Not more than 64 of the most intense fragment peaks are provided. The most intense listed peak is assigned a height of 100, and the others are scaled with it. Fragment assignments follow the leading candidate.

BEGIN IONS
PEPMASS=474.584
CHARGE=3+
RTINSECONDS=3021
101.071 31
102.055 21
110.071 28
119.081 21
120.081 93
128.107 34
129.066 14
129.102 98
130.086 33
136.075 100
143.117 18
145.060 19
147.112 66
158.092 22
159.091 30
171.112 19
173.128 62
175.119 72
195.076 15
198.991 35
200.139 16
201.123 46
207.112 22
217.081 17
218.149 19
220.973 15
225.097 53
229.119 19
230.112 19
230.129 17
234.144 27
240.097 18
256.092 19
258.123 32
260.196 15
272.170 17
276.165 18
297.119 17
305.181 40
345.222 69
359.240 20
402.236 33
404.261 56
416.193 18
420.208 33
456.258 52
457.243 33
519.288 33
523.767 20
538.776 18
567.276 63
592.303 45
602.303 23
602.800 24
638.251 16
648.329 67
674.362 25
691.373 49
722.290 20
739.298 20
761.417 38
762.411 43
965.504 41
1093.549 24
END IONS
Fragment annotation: y1 +K (147.112) | y3 +TR (404.261) | y4 +D (519.288) | y5 +E (648.329) | y6 +I (761.417) | y8 +GF (965.504) | b2 +VT (201.123) | b4 +QQ (457.243) | y1-H2O (129.102) | y1-NH3 (130.086) | y9-NH3²⁺ (538.776) | y10-H2O²⁺ (602.303) | y10-NH3²⁺ (602.800) | a2 (173.128) | imm Q (101.071) | imm E (102.055) | imm F (120.081)
Possible identities:
1. VTQQGFIEDTRK	firm, 99%
Modified residues: none; Calculated mass: 1420.7310 Da; Matched intensity: 36%; Cleavages seen: 7 of 11; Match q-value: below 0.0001; Protein: DNA polymerase epsilon catalytic subunit A (POL2, P21951); Stretches of unproven order: V1-T2, G5-F6, T10-R11

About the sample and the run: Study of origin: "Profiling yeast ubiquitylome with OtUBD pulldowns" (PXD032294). In terms of species, the sample is from Saccharomyces cerevisiae. Sample details: material: whole cell lysate, affinity pulldown eluate; medium: YPD; time: mid-exponential phase. Enzyme used for proteolysis: trypsin. Acquisition instrument: Q Exactive.